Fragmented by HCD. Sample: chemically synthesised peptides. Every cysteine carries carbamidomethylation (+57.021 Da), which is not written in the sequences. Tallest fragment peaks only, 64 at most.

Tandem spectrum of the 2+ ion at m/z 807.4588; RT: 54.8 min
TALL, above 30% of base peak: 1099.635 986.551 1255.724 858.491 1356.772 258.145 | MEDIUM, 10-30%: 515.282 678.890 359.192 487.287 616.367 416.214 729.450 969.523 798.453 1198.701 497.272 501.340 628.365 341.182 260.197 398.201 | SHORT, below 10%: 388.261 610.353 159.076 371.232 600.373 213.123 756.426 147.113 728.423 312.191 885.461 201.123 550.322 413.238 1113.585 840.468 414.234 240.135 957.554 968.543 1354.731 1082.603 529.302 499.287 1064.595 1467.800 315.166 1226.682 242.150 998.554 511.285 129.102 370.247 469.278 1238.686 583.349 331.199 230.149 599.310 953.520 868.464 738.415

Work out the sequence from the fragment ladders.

The precursor ion at m/z 807.4588 carries charge 2+, so its neutral mass is 1612.903 Da.

y series, reading in from the C-terminus, initial value water plus a proton (19.018):
y1 147.113: +128.095 = K
y2 260.197: +113.084 = L/I
y4 501.340: +241.143 = a gap (could be L/I + Q, in either order)
y5 616.367: +115.027 = D
y6 729.450: +113.083 = L/I
y7 858.491: +129.041 = E
y8 986.551: +128.060 = Q
y9 1099.635: +113.084 = L/I
y10 1198.701: +99.066 = V
y11 1255.724: +57.023 = G
y12 1356.772: +101.048 = T
Between the last y ion and the whole peptide (MH+): 257.14 = a gap (could be E + K, or R + T, in either order)

b-ion series, N-terminus onward, starting at 1.007 (a proton):
b2 159.076: +158.069 = a gap (could be A + S, or G + T, in either order)
b3 258.145: +99.069 = V
b4 359.192: +101.047 = T
b5 416.214: +57.022 = G
b6 515.282: +99.068 = V
b7 628.365: +113.083 = L/I
b8 756.426: +128.061 = Q
b9 885.461: +129.035 = E
b10 998.554: +113.093 = L/I
b11 1113.585: +115.031 = D
b13 1354.731: +241.146 = a gap (could be L/I + Q, in either order)
b14 1467.800: +113.069 = L/I
Step from the last b ion to MH+ less water: 128.10 = K

Combined: <gap 158.069>VTGVLQELD<gap 241.146>LK. These steps give only the mass of each gap. Leu and Ile weigh the same, so both are written L.

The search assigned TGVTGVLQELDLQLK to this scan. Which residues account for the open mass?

TG weighs 158.069, for the gap of 158.069.
LQ weighs 241.143, for the gap of 241.146.
Calculated mass 1612.904 Da; observed 1612.903 Da.

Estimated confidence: 99%
Assigned peaks: 147.113: y(1) +K; 260.197: y(2) +L; 501.340: y(4) +LQ; 616.367: y(5) +D; 729.450: y(6) +L; 858.491: y(7) +E; 986.551: y(8) +Q; 1099.635: y(9) +L; 550.322: y(9)^2; 1198.701: y(10) +V; 1255.724: y(11) +G; 1356.772: y(12) +T; 678.890: y(12)^2; 728.423: y(13)^2 +V; 159.076: b(2) +TG; 258.145: b(3) +V; 359.192: b(4) +T; 416.214: b(5) +G; 515.282: b(6) +V; 628.365: b(7) +L; 756.426: b(8) +Q; 885.461: b(9) +E; 998.554: b(10) +L; 1113.585: b(11) +D; 1354.731: b(13) +LQ; 1467.800: b(14) +L; 129.102: y(1)-H2O; 370.247: y(3)-H2O; 371.232: y(3)-NH3; 968.543: y(8)-H2O; 969.523: y(8)-NH3; 1082.603: y(9)-NH3; 240.135: b(3)-H2O; 341.182: b(4)-H2O; 398.201: b(5)-H2O; 497.272: b(6)-H2O; 610.353: b(7)-H2O; 738.415: b(8)-H2O; 230.149: a(3); 331.199: a(4); 487.287: a(6); 600.373: a(7); 798.453: prec-H2O^2; 201.123: VT internal; 242.150: LQ internal; 315.166: GVTG internal